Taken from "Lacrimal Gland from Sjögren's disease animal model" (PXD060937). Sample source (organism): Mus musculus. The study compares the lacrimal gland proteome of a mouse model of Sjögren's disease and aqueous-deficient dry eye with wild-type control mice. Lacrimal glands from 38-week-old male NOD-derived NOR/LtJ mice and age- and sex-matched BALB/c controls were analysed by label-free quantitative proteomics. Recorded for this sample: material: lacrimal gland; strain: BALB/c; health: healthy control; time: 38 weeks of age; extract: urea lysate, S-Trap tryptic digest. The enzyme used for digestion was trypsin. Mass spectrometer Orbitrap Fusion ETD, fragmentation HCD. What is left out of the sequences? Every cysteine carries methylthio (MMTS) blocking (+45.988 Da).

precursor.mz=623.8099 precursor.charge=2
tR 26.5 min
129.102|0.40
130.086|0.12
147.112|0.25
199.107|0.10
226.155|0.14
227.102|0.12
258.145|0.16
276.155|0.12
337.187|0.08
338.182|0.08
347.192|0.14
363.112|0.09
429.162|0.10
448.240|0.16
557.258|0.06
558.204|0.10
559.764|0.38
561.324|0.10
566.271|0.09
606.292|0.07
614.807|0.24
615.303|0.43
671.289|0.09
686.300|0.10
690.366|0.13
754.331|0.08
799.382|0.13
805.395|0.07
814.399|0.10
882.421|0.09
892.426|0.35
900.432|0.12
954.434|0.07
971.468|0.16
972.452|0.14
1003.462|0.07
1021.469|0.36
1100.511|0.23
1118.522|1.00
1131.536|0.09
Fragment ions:
m/z 147.112: y1 +K
m/z 276.155: y2 +E
m/z 347.192: y3 +A
m/z 448.240: y4 +T
m/z 561.324: y5 +L
m/z 690.366: y6 +E
m/z 805.395: y7 +D
m/z 892.426: y8 +S
m/z 1021.469: y9 +E
m/z 1118.522: y10 +P
m/z 559.764: y10^2
m/z 226.155: b2 +KP
m/z 557.258: b5 +ESD
m/z 686.300: b6 +E
m/z 799.382: b7 +L
m/z 900.432: b8 +T
m/z 971.468: b9 +A
m/z 1100.511: b10 +E
m/z 129.102: y1-18
m/z 130.086: y1-17
m/z 258.145: y2-18
m/z 1003.462: y9-18
m/z 337.187: b3-18
m/z 882.421: b8-18
m/z 954.434: b9-17
m/z 614.807: precursor-18^2
m/z 615.303: precursor-17^2
m/z 199.107: int. PE-28
m/z 227.102: int. PE
m/z 429.162: int. PESD
m/z 558.204: int. PESDE
m/z 671.289: int. PESDEL
Proposed peptide: KPESDELTAEK [99%]
Modified residues: none; Formula: C52H87N13O22; Calculated mass: 1245.6089 Da; Cleavages seen: 10 of 10; Organism: Mus musculus; Precursor neutral mass: 1245.605 Da; Cleavage: one end was not made by the enzyme; Stretches of unproven order: none